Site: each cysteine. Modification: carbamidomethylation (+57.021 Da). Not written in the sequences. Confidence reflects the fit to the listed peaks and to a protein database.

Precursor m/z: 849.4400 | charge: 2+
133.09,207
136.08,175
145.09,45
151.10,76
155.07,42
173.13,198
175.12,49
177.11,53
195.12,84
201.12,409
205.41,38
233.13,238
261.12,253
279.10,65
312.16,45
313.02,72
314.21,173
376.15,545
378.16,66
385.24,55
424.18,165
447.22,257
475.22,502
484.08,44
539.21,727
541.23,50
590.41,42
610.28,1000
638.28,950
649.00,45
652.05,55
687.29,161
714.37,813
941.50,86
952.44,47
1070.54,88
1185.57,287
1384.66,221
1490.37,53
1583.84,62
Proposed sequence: TVIAQDENLPEDVVR (prob. 99%)
Chemical formula: C72H120N20O27; Precursor error: +1.3 ppm; Backbone bonds with an ion: 8 of 14; From protein: Serine/threonine-protein kinase ULK4 (ULK4, Q96C45); Location: 85-99; Taxon: Homo sapiens
Peak annotations: 173.13 [a2]; 175.12 [y1]; 201.12 [b2]; 314.21 [b3]; 385.24 [b4]; 714.37 [y6]; 941.50 [y8]; 1070.54 [y9]; 1185.57 [y10]; 1384.66 [y12]

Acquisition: This one is from Homo sapiens. The peptides come from proteins digested with trypsin. Spectra were acquired by HCD fragmentation.